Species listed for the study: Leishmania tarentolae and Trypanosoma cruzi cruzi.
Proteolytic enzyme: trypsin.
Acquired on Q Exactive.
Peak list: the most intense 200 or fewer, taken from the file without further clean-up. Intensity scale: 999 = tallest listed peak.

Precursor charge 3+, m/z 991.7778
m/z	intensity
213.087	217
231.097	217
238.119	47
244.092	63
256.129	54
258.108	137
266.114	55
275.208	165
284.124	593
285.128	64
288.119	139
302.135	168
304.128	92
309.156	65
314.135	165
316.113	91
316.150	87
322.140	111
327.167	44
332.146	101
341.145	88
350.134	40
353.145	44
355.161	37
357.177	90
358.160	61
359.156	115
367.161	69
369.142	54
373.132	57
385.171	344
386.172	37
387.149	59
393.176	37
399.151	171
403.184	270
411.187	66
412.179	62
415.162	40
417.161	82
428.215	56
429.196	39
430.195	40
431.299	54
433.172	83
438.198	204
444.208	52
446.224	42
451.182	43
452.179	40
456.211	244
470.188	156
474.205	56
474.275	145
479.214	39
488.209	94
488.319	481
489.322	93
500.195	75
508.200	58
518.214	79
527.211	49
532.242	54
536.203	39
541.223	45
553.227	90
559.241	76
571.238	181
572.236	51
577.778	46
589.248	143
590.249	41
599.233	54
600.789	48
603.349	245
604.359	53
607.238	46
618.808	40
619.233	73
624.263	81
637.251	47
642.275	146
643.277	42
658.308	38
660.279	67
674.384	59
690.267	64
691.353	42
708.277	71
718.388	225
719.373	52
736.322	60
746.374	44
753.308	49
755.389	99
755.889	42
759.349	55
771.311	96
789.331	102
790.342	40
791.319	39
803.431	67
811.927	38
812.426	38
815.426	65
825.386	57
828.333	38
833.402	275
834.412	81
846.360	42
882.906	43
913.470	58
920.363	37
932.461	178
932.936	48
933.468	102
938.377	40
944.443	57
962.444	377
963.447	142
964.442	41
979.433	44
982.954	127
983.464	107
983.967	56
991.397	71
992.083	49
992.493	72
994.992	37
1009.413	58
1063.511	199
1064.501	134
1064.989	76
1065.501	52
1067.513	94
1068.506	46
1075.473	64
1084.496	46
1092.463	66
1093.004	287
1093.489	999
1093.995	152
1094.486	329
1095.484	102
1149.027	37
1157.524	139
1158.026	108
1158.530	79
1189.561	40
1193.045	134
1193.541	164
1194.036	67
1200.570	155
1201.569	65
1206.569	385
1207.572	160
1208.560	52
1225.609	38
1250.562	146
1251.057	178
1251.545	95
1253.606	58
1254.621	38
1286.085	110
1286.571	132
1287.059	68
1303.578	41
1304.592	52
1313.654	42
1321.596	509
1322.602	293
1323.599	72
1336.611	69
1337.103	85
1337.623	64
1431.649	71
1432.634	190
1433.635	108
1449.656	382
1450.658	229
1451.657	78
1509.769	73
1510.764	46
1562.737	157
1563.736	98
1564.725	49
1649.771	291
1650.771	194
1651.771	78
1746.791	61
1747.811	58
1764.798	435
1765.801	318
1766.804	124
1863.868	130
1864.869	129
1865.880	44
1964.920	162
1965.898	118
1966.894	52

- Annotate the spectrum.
  213.087 int TE-H2O, 231.097 int TE, 244.092 int QD, 258.108 int ADA, 275.208 y2+, 284.124 b3-H2O+, 285.128 b3-H2O+ 13C, 288.119 int TAD, 302.135 b3+, 304.128 int GYT-H2O, 314.135 int TET-H2O, 316.113 int DAE, 316.150 int TVD, 322.140 int GYT, 332.146 int TET, 350.134 int EGY, 357.177 int LQD, 359.156 int TADA, 385.171 b4-H2O+, 386.172 b4-H2O+ 13C, 387.149 int ADAE, 403.184 b4+, 417.161 int ETAD, 431.299 y4+, 444.208 int DSLQ, 451.182 int EGYT, 456.211 b5-H2O+, 479.214 int YTVD, 488.319 y5+, 489.322 y5+ 13C, 571.238 b6-H2O+, 589.248 b6+, 590.249 b6+ 13C, 603.349 y6+, 642.275 b7-H2O+, 643.277 b7-H2O+ 13C, 660.279 b7+, 771.311 b8-H2O+, 789.331 b8+, 825.386 y15++, 828.333 b9-H2O+, 833.402 y8+, 834.412 y8+ 13C, 882.906 y16++, 944.443 y9-H2O+, 962.444 y9+, 963.447 y9+ 13C, 964.442 y9+ 13C2, 982.954 y18++, 983.464 y18++ 13C, 983.967 y18++ 13C2, 1009.413 b10+, 1064.501 y19++, 1075.473 y10-H2O+, 1084.496 y20-NH3++, 1092.463 b11-H2O+, 1093.004 y20++, 1093.489 y10+, 1094.486 y10+ 13C, 1095.484 y10+ 13C2, 1157.524 y21++, 1158.026 y21++ 13C, 1158.530 y21++ 13C2, 1193.045 y22++, 1193.541 y22++ 13C, 1194.036 y22++ 13C2, 1206.569 y11+, 1207.572 y11+ 13C, 1250.562 y23++, 1251.057 y23++ 13C, 1286.085 y24++, 1303.578 y12-H2O+, 1304.592 y12-H2O+ 13C, 1321.596 y12+, 1322.602 y12+ 13C, 1323.599 y12+ 13C2, 1336.611 y25++, 1337.103 y25++ 13C, 1431.649 y13-H2O+, 1432.634 y13-NH3+, 1433.635 y13-NH3+ 13C, 1449.656 y13+, 1450.658 y13+ 13C, 1451.657 y13+ 13C2, 1562.737 y14+, 1563.736 y14+ 13C, 1649.771 y15+, 1650.771 y15+ 13C, 1651.771 y15+ 13C2, 1746.791 y16-H2O+, 1764.798 y16+, 1765.801 y16+ 13C, 1766.804 y16+ 13C2, 1863.868 y17+, 1864.869 y17+ 13C, 1865.880 y17+ 13C2, 1964.920 y18+

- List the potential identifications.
  ATETADAEGYTVDSLQDIMEDDDGGVKK (confident)